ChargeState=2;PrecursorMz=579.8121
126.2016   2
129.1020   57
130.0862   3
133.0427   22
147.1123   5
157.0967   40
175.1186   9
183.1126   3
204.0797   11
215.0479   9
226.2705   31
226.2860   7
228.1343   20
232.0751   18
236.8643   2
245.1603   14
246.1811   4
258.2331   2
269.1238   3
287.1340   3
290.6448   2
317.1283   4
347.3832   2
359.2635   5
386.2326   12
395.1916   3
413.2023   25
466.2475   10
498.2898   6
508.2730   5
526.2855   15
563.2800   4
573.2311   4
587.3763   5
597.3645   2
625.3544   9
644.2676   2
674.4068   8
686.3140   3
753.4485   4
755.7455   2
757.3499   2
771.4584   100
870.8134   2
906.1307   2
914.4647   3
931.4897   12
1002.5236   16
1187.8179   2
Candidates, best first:
1. GVAC(+57.02)PSLDIVK, probability 99%
Mods: carbamidomethylation on C4 | Theoretical neutral mass: 1157.6114 Da | Protein: H(+)-transporting two-sector ATPase (CHLRE_10g461050v5, A8I164) | Location: 115-125 | Organism: Chlamydomonas reinhardtii | Measured neutral mass: 1157.610 Da
Peaks accounted for:
126.2016   2 [unknown]
129.1020   57 [a2]
130.0862   3 [y1-NH3]
133.0427   22 [C(cam) immonium]
147.1123   5 [y1]
157.0967   40 [b2]
175.1186   9 [unknown]
183.1126   3 [unknown]
204.0797   11 [internal AC(+57.02)-CO]
215.0479   9 [unknown]
226.2705   31 [unknown]
226.2860   7 [unknown]
228.1343   20 [b3]
232.0751   18 [internal AC(+57.02)]
236.8643   2 [unknown]
245.1603   14 [unknown]
246.1811   4 [y2]
258.2331   2 [unknown]
269.1238   3 [unknown]
287.1340   3 [unknown]
290.6448   2 [unknown]
317.1283   4 [unknown]
347.3832   2 [unknown]
359.2635   5 [y3]
386.2326   12 [y7^2+]
395.1916   3 [unknown]
413.2023   25 [internal PSLD]
466.2475   10 [y8^2+]
498.2898   6 [unknown]
508.2730   5 [unknown]
526.2855   15 [internal PSLDI]
563.2800   4 [unknown]
573.2311   4 [unknown]
587.3763   5 [y5]
597.3645   2 [unknown]
625.3544   9 [internal PSLDIV]
644.2676   2 [unknown]
674.4068   8 [y6]
686.3140   3 [unknown]
753.4485   4 [y7-H2O]
755.7455   2 [unknown]
757.3499   2 [unknown]
771.4584   100 [y7]
870.8134   2 [unknown]
906.1307   2 [unknown]
914.4647   3 [y8-NH3]
931.4897   12 [y8]
1002.5236   16 [y9]
1187.8179   2 [unknown]

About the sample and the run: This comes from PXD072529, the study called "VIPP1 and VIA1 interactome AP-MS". The study's record names Synechocystis sp. PCC 6803 and Chlamydomonas reinhardtii. Experimental condition: extract: co-immunoprecipitation eluate, in-gel trypsin digest. Proteins were cut into peptides with trypsin. The fragments were produced by HCD.